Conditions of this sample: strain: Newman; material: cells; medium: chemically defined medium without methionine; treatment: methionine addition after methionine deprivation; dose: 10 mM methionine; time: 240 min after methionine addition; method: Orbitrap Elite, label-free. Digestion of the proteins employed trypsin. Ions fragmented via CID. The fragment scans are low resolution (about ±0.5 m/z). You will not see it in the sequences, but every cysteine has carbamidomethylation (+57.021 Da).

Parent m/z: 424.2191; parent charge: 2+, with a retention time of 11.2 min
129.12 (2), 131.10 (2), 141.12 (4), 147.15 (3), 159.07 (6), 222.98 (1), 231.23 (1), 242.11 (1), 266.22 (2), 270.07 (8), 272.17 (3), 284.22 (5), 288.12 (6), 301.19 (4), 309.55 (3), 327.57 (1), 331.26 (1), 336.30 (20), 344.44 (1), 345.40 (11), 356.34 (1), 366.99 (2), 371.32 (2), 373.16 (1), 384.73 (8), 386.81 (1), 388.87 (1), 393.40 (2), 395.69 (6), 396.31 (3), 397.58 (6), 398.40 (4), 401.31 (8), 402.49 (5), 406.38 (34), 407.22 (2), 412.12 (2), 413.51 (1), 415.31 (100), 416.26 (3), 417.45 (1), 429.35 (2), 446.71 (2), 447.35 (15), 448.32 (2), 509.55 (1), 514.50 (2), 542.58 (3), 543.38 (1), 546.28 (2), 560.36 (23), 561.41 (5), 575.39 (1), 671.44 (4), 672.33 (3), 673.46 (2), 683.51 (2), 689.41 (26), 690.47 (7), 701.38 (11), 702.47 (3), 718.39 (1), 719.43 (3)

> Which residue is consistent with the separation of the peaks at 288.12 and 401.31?
A residue mass of 113.08, that of leucine or isoleucine (L/I), matches the observed gap of 113.19.

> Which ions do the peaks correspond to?
147.15	y1
284.22	y2
447.35	y3
560.36	y4
689.41	y5
345.40	y5++
159.07	b2
288.12	b3
401.31	b4
701.38	b6
129.12	y1-H2O
266.22	y2-H2O
429.35	y3-H2O
671.44	y5-H2O
336.30	y5-H2O++
141.12	b2-H2O
270.07	b3-H2O
546.28	b5-H2O
415.31	precursor-H2O++
448.32	y3 iso1
561.41	y4 iso1
690.47	y5 iso1
702.47	b6 iso1

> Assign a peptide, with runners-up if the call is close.
GTELYHK (0.99)

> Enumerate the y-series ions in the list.
y1, y2, y3, y4 and y5.

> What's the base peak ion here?
The ion observed at m/z 415.31 is precursor-H2O++. It represents the whole peptide after loss of water.

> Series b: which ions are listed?
b2, b3, b4 and b6.